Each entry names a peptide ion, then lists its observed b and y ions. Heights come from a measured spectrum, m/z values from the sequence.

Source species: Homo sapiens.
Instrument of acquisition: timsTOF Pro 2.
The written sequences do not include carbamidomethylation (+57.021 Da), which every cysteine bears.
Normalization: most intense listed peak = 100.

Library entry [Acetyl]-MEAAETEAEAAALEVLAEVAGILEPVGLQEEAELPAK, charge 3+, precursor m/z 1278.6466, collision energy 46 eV
[303.101, 61] b2
[315.203, 35] y3
[374.138, 58] b3
[445.175, 77] b4
[574.218, 43] b5
[628.366, 27] y6
[675.265, 89] b6
[690.872, 100] y13++
[755.393, 54] y14++
[804.308, 49] b7
[811.935, 86] y15++
[868.477, 38] y16++
[875.345, 53] b8
[886.452, 47] y8
[1004.388, 53] b9
[1075.425, 44] b10
[1138.623, 66] y22++
[1146.462, 34] b11
[1184.616, 56] y11
[1217.499, 56] b12
[1252.678, 58] y24++
[1309.220, 34] y25++
[1344.739, 39] y26++
[1380.257, 48] y27++
[1380.737, 15] y13
[1459.626, 35] b14
[1509.780, 45] y14
[1558.694, 6] b15
[1622.864, 38] y15

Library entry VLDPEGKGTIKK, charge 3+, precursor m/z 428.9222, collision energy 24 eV
[275.208, 26] y2
[337.732, 37] y6++
[430.764, 30] y8++
[479.290, 100] y9++
[489.340, 17] y4
[536.803, 73] y10++
[546.361, 33] y5
[593.346, 39] y11++
[611.304, 19] b6
[674.456, 31] y6
[731.477, 20] y7
[860.520, 32] y8
[957.573, 24] y9

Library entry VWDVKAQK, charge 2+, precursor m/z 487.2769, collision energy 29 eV
[346.208, 61] y3
[401.182, 69] b3
[474.303, 100] y4
[573.372, 38] y5
[688.399, 72] y6
[699.382, 57] b6
[874.478, 66] y7

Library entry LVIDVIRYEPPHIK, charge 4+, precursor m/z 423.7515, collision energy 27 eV
[260.197, 53] y2
[397.256, 82] y3
[494.309, 60] y4
[591.361, 64] y5
[626.364, 40] y10++
[683.878, 100] y11++
[740.420, 81] y12++
[773.443, 19] b13++

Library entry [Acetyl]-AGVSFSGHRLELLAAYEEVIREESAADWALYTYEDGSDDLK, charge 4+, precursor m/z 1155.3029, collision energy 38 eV
[357.177, 56] b4
[375.224, 47] y3
[490.251, 49] y4
[577.283, 92] y5
[634.304, 99] y6
[653.278, 38] y11++
[709.820, 66] y12++
[740.899, 73] b14++
[749.331, 100] y7
[878.374, 9] y8
[895.891, 60] y15++
[1041.437, 65] y9
[1142.485, 47] y10
[1305.548, 30] y11
[1323.614, 46] y23++
[1379.196, 49] b25++
[1414.714, 55] b26++
[1418.632, 29] y12

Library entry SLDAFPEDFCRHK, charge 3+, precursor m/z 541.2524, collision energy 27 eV
[316.150, 19] b3
[440.273, 18] y3
[534.256, 25] b5
[544.751, 100] y8++
[600.303, 15] y4
[618.285, 28] y9++
[631.309, 14] b6
[653.803, 58] y10++
[711.317, 81] y11++
[747.372, 24] y5
[862.399, 39] y6
[991.441, 26] y7
[1088.494, 22] y8
[1235.563, 5] y9

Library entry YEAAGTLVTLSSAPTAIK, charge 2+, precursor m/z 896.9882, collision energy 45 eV
[260.197, 56] y2
[293.113, 74] b2
[331.234, 55] y3
[364.150, 5] b3
[435.187, 45] b4
[492.209, 46] b5
[529.334, 33] y5
[593.257, 40] b6
[600.372, 57] y6
[687.404, 56] y7
[706.341, 77] b7
[774.436, 100] y8
[805.409, 79] b8
[887.520, 54] y9
[906.457, 42] b9
[988.567, 89] y10
[1019.541, 35] b10
[1087.636, 66] y11
[1200.720, 35] y12
[1301.767, 22] y13
[1358.789, 42] y14
[1429.826, 21] y15
[1500.863, 52] y16

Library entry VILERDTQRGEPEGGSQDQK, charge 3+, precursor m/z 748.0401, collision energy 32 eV
[649.347, 100] b11++
[662.310, 78] y6
[719.332, 30] y7
[926.961, 69] b17++
[945.427, 48] y9
[984.474, 89] b18++

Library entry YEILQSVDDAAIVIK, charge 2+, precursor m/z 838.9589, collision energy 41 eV
[293.113, 53] b2
[359.265, 43] y3
[406.197, 88] b3
[472.349, 59] y4
[519.281, 47] b4
[543.386, 22] y5
[614.424, 24] y6
[647.340, 41] b5
[729.451, 23] y7
[844.477, 100] y8
[943.546, 47] y9
[948.467, 24] b8
[1030.578, 82] y10
[1063.494, 15] b9
[1134.531, 14] b10
[1158.636, 30] y11
[1271.721, 29] y12
[1318.652, 23] b12
[1384.805, 9] y13

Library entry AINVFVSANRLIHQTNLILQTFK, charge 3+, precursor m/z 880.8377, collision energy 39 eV
[299.171, 94] b3
[395.229, 72] y3
[398.240, 53] b4
[536.799, 57] b10++
[545.308, 60] b5
[603.348, 79] y10++
[636.372, 61] y5
[644.377, 100] b6
[671.878, 59] y11++
[718.412, 66] b13++
[728.420, 45] y12++
[731.409, 72] b7
[749.456, 66] y6
[782.441, 74] b14++
[802.446, 47] b8
[889.987, 71] b16++
[946.529, 13] b17++
[999.068, 73] y17++
[1003.071, 50] b18++
[1048.602, 54] y18++
[1077.630, 19] y9
[1122.137, 47] y19++
[1123.642, 48] b20++
[1171.671, 72] y20++
[1174.166, 70] b21++
[1185.674, 16] b11
[1205.689, 34] y10
[1228.692, 30] y21++
[1298.758, 54] b12
[1342.748, 34] y11

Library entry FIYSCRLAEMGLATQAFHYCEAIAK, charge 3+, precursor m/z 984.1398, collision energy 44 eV
[569.771, 100] y9++
[570.779, 59] b9++
[605.290, 86] y10++
[664.810, 55] b11++
[691.344, 45] y6
[719.843, 64] y12++
[756.871, 50] b13++
[807.394, 54] b14++
[854.408, 55] y7
[871.424, 52] b15++
[906.942, 67] b16++
[980.476, 67] b17++
[991.467, 19] y8
[1011.508, 31] b8
[1130.537, 69] b19++
[1138.535, 16] y9
[1140.551, 47] b9
[1209.572, 55] y10
[1210.553, 76] b20++
[1310.593, 56] b22++
[1328.613, 26] b11
[1367.135, 93] b23++
[1438.678, 40] y12
[1509.715, 42] y13
[1512.734, 54] b13

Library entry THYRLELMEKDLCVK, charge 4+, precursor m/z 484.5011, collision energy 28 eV
[336.185, 100] b5++
[400.706, 82] b6++
[406.212, 56] y3
[457.248, 50] b7++
[519.296, 85] y4
[587.290, 66] b9++
[634.323, 83] y5
[651.337, 73] b10++
[671.362, 98] b5
[762.418, 44] y6
[800.405, 53] b6
[891.460, 79] y7
[913.489, 59] b7
[917.471, 44] y14++
[1044.530, 66] b8

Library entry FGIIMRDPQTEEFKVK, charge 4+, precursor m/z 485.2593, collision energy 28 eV
[246.181, 41] y2
[318.181, 33] b3
[440.742, 36] y7++
[521.345, 28] y4
[529.776, 50] b9++
[650.387, 100] y5
[718.407, 28] b6
[754.382, 53] y12++
[779.430, 24] y6
[810.924, 86] y13++
[833.434, 44] b7
[867.466, 43] y14++
[880.477, 36] y7
[1008.536, 48] y8
[1105.589, 23] y9
[1220.616, 4] y10